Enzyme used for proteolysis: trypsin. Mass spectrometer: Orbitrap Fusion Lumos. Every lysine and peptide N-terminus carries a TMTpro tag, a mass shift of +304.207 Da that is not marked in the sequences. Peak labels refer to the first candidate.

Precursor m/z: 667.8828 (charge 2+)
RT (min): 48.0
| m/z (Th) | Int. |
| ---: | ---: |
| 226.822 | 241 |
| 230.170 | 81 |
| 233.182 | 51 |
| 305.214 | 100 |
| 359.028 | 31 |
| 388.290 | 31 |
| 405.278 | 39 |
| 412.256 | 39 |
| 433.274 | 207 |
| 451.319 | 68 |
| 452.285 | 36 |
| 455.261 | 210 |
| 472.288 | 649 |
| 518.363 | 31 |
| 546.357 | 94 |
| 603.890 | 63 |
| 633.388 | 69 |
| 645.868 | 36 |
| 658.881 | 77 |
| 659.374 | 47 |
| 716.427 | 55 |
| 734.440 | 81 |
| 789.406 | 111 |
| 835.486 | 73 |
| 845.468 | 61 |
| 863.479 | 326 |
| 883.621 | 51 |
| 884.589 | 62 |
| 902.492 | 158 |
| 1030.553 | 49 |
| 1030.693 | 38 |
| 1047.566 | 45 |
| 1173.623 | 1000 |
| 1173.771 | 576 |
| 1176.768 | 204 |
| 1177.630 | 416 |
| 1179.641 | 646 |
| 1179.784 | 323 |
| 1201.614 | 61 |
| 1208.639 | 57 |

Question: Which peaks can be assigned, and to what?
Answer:
* 472.288 = y4
* 789.406 = y7
* 902.492 = y8
* 433.274 = b1
* 546.357 = b2
* 633.388 = b3
* 734.440 = b4
* 863.479 = b5
* 1047.566 = b7
* 455.261 = y4-17
* 716.427 = b4-18
* 845.468 = b5-18
* 405.278 = a1
* 518.363 = a2
* 835.486 = a5
* 658.881 = p-18^2
* 659.374 = p-17^2
* 305.214 = cleaved tag

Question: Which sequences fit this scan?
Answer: {"QLSTEPSLR": "99%"}